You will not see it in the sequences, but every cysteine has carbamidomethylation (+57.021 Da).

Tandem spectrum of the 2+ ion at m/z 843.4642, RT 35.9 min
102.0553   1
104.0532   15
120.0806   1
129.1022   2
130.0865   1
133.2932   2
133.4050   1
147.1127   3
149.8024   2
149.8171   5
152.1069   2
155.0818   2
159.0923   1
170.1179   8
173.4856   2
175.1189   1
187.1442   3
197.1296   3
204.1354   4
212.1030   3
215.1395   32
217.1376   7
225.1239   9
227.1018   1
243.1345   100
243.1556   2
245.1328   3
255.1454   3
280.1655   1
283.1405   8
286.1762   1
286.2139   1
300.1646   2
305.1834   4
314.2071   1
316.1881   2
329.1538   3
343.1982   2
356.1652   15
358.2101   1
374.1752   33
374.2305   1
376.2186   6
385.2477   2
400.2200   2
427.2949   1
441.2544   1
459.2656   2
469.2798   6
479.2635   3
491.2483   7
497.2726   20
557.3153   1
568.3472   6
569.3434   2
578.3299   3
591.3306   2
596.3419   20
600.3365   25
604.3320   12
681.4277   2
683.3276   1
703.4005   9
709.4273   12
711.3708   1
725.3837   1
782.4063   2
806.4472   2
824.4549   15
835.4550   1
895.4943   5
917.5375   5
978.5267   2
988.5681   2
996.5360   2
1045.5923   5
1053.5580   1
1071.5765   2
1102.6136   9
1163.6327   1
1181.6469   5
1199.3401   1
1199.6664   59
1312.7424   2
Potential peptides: {"ELMIPGGAK(+86.04)VIDATGK": "90%"}
Molecular formula: C74H128N18O24S
Calculated mass: 1684.9070 Da
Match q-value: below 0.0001
Protein match: Dihydropyrimidinase-related protein 5 (Dpysl5, Q9EQF6)
Location: 41-56
Neutral mass: 1684.914 Da
Ion assignments:
y1+ +K 147.1127
y2+ +G 204.1354
y3+ +T 305.1834
y4+ +A 376.2186
y5+ +D 491.2483
y6+ +I 604.3320
y7+ +V 703.4005
y8+ +K(+86.04) 917.5375
y8++ 459.2656
y9+ +A 988.5681
y10+ +G 1045.5923
y11+ +G 1102.6136
y12+ +P 1199.6664
y12++ 600.3365
y13+ +I 1312.7424
b2+ +EL 243.1345
b3+ +M 374.1752
y1-H2O+ 129.1022
y1-NH3+ 130.0865
y4-H2O+ 358.2101
y12-H2O+ 1181.6469
y12-H2O++ 591.3306
b2-H2O+ 225.1239
b3-H2O+ 356.1652
a1+ 102.0553
a2+ 215.1395
int. PG 155.0818
int. PGG 212.1030
int. LM-CO 217.1376
int. LM 245.1328
int. PGGA 283.1405
int. AK(+86.04) 286.1762
int. K(+86.04)V-CO 286.2139
int. K(+86.04)V 314.2071
int. GAK(+86.04) 343.1982
int. AK(+86.04)V 385.2477
int. GGAK(+86.04) 400.2200
int. K(+86.04)VI 427.2949
int. PGGAK(+86.04) 497.2726
int. PGGAK(+86.04)V 596.3419
imm. M 104.0532

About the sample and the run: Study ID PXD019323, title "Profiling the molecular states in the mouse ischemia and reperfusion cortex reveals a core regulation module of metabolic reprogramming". The sample analysed here came from Mus musculus. The proteins had been digested by trypsin. Fragmentation was carried out by HCD, with Q Exactive Plus as the instrument.